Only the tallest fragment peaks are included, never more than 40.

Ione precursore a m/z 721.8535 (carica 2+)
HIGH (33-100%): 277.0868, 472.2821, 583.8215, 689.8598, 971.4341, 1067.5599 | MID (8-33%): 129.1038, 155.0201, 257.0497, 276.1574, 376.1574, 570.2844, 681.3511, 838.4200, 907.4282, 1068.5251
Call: M(+15.99)EVTKDNHPVEK
Confidence in the match: highly likely
Elemental formula: C60H99N17O22S
Monoisotopic mass: 1441.6871 Da
Precursor mass error: +3.7 ppm
Matched intensity: 76%
Bond coverage: 5 of 11
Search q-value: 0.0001
From protein: NADH-quinone oxidoreductase subunit B (nuoB, A0A1M6KVK7)
Order taken from the database: M1-E2, T4-K5, D6-H8, P9-V10, E11-K12
Assigned peaks:
mz,ion
276.1574,y2+ +EK
472.2821,y4+ +PV
838.4200,y7+ +DNH
1067.5599,y9+ +TK
583.8215,y10++ +V
277.0868,b2+ +M(+15.99)E
376.1574,b3+ +V
971.4341,b8+
129.1038,y1-H2O+
689.8598,p-CH4SO++

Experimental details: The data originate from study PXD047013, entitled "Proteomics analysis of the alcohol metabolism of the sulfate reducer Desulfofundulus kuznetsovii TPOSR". Sample: Desulfofundulus sp. TPOSR. Sample details: strain: TPOSR (DSM 110707); genome: GCF_011393055.1; material: cells; treatment: lactate (20 mM) as electron donor; time: mid-exponential phase. Proteolysis was carried out with trypsin. The instrument in this experiment was Orbitrap Exploris 480; ions were fragmented by HCD.